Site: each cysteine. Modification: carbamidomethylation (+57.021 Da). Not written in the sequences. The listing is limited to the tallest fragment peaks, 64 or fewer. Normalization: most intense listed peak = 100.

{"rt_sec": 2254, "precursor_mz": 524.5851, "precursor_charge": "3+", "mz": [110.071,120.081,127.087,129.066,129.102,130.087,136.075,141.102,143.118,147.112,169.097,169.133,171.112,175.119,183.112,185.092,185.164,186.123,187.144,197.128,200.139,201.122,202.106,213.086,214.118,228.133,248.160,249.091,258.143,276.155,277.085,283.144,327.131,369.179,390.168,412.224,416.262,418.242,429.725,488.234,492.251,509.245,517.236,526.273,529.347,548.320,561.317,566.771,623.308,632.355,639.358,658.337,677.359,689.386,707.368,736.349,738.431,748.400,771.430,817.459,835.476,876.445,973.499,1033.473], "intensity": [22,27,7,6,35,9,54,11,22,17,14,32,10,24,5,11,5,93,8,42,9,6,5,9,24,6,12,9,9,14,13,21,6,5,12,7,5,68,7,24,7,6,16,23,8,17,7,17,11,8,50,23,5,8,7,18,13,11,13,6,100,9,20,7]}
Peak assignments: 136.08 (Y immonium), 175.12 (y1), 110.07 (H immonium), 566.77 (y10++), 517.24 (y9++), 185.09 (a2), 623.31 (y5), 213.09 (b2), 1033.47 (y9), 327.13 (b3)
Candidate peptides: {"DPNIVGSEHYDVAR": "75%"}
Measured neutral mass: 1570.733 Da

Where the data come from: Species of origin: Homo sapiens. Sample conditions: material: frontal cortex; clinical group: normal. The peptides come from proteins digested with trypsin. Recorded with HCD fragmentation (instrument: Q Exactive HF).